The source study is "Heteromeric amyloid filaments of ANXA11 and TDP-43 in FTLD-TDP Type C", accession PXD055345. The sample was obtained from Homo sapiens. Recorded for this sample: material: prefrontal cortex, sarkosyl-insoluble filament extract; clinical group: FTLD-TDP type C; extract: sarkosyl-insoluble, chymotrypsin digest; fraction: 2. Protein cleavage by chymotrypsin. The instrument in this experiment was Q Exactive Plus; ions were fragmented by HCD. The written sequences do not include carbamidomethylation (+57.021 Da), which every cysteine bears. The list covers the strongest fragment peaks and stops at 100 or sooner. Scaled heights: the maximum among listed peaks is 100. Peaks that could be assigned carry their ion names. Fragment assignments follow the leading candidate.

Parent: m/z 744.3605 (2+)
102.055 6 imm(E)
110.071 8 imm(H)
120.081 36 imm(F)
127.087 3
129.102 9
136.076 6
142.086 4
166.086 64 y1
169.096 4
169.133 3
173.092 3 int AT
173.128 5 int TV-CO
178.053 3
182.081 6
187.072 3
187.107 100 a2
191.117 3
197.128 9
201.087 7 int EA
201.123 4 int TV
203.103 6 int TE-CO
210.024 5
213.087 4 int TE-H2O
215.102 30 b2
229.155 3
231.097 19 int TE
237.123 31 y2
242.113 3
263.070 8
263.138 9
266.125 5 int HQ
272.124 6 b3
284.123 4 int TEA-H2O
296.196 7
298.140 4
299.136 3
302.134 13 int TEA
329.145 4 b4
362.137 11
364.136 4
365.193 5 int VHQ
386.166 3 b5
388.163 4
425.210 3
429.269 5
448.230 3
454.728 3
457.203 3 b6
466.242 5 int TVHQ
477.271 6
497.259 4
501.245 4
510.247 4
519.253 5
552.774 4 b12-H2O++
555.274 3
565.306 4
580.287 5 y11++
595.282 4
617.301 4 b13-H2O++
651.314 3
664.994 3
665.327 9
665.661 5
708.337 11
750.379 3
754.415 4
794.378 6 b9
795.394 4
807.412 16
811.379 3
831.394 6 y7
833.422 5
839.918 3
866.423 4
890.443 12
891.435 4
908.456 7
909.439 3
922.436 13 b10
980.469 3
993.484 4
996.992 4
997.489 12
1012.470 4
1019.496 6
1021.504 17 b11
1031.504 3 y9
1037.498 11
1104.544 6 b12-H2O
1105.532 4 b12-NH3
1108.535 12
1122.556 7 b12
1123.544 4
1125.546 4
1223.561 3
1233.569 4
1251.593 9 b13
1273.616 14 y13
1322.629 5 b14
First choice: DVGGGATVHQVTEAF 0.99
Elemental formula: C64H98N18O23 | Calculated monoisotopic mass: 1486.7052 Da | Mass error: +0.8 ppm | Share of listed intensity explained: 58% | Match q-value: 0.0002 | Source protein: Succinate--CoA ligase [ADP-forming] subunit beta, mitochondrial (SUCLA2, Q9P2R7) | Protein positions: 347-361 | Protein's organism: Homo sapiens | Neutral mass: 1486.706 Da | Residues whose order the peaks leave open: D1-V2, T7-V8